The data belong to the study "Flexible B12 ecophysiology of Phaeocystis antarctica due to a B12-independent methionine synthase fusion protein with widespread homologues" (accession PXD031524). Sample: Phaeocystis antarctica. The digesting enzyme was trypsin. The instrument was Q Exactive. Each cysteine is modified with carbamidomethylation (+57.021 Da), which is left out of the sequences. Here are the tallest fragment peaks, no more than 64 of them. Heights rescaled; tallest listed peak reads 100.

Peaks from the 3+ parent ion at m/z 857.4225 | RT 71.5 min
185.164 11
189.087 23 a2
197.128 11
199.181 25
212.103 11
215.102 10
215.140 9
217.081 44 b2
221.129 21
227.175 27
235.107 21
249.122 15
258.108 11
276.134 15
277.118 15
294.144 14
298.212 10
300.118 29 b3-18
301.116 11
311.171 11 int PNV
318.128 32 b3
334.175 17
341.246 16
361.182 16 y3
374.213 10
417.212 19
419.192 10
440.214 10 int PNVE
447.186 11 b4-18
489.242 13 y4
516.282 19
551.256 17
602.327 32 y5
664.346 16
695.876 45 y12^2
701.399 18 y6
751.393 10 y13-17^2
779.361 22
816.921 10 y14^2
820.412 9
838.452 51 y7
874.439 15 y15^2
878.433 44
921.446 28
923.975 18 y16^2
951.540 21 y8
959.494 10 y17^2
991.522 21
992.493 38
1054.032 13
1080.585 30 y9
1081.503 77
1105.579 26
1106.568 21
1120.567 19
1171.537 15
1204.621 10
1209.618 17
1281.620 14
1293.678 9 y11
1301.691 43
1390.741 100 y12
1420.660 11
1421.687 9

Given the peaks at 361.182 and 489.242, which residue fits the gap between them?
Gap 128.060: glutamine (Q), residue mass 128.059.

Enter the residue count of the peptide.
The peptide is 23 residues long.

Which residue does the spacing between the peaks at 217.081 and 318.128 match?
The gap equals 101.047 and corresponds to threonine (T), which has a residue mass of 101.048.

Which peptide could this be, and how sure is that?
SETFSTAVDNQPNVEIHVLQGER (0.99)

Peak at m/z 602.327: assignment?
It is y5 at m/z 602.327: the last 5 residues (LQGER), charge 1+.

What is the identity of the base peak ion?
That's y12 at m/z 1390.741, in other words the last 12 residues (PNVEIHVLQGER), charge 1+.